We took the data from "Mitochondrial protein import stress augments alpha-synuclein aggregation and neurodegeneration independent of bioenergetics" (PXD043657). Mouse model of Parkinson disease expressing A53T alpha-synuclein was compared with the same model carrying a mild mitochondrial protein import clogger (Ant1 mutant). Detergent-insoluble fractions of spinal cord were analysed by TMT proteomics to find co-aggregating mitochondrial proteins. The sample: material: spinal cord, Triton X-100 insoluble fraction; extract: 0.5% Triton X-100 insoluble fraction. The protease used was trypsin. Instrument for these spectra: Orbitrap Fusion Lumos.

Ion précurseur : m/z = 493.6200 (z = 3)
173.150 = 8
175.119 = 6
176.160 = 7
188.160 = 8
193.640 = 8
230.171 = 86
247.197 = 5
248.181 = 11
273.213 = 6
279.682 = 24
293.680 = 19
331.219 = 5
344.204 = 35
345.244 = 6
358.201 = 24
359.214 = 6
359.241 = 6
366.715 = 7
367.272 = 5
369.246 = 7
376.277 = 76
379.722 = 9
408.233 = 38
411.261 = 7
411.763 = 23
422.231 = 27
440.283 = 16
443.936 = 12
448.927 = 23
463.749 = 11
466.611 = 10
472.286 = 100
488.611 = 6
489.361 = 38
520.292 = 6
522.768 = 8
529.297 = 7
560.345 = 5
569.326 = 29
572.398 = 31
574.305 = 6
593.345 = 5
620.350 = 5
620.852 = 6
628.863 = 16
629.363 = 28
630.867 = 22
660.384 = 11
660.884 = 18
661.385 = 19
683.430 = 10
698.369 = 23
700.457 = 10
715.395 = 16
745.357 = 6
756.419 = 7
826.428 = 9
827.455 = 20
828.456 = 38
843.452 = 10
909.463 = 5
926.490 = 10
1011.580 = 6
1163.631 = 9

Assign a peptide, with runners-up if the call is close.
{"[TMT6plex]-RAEEQM[Oxidation]LK[TMT6plex]": 0.99}

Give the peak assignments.
ion	m/z
y(1)	376.277
y(2)	489.361
b(1)(2+)	193.640
b(3)(2+)	293.680
b(4)	715.395
b(4)(2+)	358.201
b(5)	843.452
b(5)(2+)	422.231
y(3)-CH4SO	572.398
y(4)-CH4SO	700.457
b(2)-NH3	440.283
b(3)-NH3	569.326
b(4)-NH3	698.369
b(5)-NH3	826.428
b(6)-CH4SO	926.490
parent-CH4SO(3+)	472.286
intact tag	230.171

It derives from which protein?
Eukaryotic translation initiation factor 3 subunit A (Eif3a, P23116), residues 817 to 824.

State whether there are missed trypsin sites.
Yes, 1; the enzyme did not cut after R1.

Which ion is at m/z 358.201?
m/z 358.201 is identified as b(4)(2+), representing the first 4 residues (RAEE), charge 2+.

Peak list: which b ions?
b1, b3, b4 and b5.